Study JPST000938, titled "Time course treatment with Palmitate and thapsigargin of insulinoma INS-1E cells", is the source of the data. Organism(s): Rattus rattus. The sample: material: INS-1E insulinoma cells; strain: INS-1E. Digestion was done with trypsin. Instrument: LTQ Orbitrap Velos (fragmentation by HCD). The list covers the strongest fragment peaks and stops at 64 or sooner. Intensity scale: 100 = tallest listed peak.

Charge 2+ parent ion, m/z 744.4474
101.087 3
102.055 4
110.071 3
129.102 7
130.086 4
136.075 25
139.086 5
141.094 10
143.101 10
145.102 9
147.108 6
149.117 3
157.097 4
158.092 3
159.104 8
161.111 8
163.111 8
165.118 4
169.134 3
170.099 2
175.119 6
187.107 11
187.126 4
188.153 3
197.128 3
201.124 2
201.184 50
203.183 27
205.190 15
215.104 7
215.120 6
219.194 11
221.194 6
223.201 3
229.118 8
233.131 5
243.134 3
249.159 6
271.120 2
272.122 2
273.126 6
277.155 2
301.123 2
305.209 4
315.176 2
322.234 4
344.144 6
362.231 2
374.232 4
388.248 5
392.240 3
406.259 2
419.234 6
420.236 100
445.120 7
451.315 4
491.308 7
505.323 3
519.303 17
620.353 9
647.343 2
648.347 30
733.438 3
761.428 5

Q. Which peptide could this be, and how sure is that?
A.
- (itraq8)-DVELYLK(itraq8) [very strong]

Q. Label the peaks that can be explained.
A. E immonium (102.06) | Y immonium (136.08) | cleaved tag (305.21) | a1 (392.24) | b1 (420.24) | y1 (451.32) | a2 (491.31) | b2 (519.30) | a3 (620.35) | b3 (648.35) | a4 (733.44) | b4 (761.43)

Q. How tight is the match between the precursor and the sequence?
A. Error -3.6 ppm vs. calculated m/z 744.4501.

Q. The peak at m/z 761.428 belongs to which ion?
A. The signal at m/z 761.428 corresponds to b4, namely the first 4 residues (DVEL), charge 1+.

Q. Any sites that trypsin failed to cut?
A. No.